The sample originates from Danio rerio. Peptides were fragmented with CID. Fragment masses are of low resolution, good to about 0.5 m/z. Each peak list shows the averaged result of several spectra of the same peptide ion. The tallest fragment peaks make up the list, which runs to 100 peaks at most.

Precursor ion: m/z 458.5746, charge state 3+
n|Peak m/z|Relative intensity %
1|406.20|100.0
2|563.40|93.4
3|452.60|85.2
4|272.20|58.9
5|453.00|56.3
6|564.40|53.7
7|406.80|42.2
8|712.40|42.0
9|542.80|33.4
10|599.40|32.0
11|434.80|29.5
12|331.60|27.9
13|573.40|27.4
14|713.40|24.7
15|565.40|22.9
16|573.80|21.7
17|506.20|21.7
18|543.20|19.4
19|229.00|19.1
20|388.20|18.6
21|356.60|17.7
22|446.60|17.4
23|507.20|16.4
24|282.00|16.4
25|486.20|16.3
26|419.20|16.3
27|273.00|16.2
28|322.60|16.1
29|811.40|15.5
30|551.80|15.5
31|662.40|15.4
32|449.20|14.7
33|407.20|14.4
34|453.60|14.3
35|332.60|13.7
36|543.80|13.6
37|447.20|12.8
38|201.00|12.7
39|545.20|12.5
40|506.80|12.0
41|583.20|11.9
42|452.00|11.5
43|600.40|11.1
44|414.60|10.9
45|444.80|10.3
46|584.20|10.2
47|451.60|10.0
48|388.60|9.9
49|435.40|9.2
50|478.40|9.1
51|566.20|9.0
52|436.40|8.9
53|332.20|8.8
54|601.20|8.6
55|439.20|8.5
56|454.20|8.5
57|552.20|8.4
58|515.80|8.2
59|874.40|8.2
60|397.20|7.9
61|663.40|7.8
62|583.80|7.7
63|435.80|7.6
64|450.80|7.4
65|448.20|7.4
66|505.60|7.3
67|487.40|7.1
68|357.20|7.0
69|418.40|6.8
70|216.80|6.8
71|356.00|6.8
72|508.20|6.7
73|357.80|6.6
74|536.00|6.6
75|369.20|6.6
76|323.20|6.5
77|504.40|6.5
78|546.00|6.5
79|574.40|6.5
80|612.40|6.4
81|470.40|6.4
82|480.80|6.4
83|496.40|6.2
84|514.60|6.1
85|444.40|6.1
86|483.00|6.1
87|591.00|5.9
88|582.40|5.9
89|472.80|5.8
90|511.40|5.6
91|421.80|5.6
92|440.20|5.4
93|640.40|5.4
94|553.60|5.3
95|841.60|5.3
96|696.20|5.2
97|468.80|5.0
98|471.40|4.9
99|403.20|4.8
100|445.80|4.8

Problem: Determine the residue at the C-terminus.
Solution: Arginine [R].

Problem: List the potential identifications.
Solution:
- DLDAAILVGSM[+15.9949]PR (99%)

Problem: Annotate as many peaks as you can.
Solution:
- y2+, 272.20
- y3+, 419.20
- y4+, 506.20
- y5+, 563.40
- y6+, 662.40
- y6++, 331.60
- y7++, 388.20
- y8++, 444.80
- y10++, 515.80
- y11++, 573.40
- b2+, 229.00
- b5+, 486.20
- b6+, 599.40
- b7+, 712.40
- b8+, 811.40
- b8++, 406.20
- b9++, 434.80
- b10++, 478.40
- b11++, 551.80
- b11-H2O++, 542.80
- prec-H2O+++, 452.60
- b5+ isotope, 487.40
- y6+ isotope, 663.40
- b7+ isotope, 713.40

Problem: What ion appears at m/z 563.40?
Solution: Identity of m/z 563.40: y5+ - the last 5 residues (GSMPR), charge 1+.

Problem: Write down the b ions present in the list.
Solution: b2, b5, b6, b7, b8, b9, b10 and b11.

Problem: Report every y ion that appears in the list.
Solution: y2, y3, y4, y5, y6, y7, y8, y10 and y11.